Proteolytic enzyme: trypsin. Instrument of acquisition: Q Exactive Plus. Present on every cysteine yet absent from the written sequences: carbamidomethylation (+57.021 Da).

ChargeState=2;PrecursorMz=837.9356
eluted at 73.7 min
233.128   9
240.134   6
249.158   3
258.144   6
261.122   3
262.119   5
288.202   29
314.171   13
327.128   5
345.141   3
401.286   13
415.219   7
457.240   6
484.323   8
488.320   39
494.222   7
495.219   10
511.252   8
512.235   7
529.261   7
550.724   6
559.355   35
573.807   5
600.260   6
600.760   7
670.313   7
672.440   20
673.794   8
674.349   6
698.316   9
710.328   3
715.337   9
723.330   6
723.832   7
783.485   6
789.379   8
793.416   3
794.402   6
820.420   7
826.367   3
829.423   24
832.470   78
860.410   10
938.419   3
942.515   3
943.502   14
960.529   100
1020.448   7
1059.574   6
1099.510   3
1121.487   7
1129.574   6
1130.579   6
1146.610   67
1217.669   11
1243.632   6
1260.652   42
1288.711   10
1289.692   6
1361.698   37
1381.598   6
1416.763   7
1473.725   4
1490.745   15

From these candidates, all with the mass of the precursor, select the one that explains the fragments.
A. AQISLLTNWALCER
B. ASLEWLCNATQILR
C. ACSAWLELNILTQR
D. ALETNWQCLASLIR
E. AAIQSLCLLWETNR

Pick D, ALETNWQCLASLIR. Matched b and y ion counts: 0 for A, 3 for B, 0 for C, 16 for D and 0 for E.

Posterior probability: 0.99
Fragment ions: y2 = 288.202; y3 = 401.286; y4 = 488.320; y5 = 559.355; y6 = 672.440; y7 = 832.470; y8 = 960.529; y9 = 1146.610; y9^2 = 573.807; y10 = 1260.652; y11 = 1361.698; y12 = 1490.745; b3 = 314.171; b4 = 415.219; b5 = 529.261; b6 = 715.337; y8-H2O = 942.515; y8-NH3 = 943.502; y9-NH3 = 1129.574; y10-NH3 = 1243.632; y12-NH3 = 1473.725; y13-H2O^2 = 793.416; b5-H2O = 511.252; b5-NH3 = 512.235; b6-NH3 = 698.316; b7-NH3 = 826.367; prec-NH3^2 = 829.423; int(ETN-H2O) = 327.128; int(ETN) = 345.141; y9-NH3 M+1 = 1130.579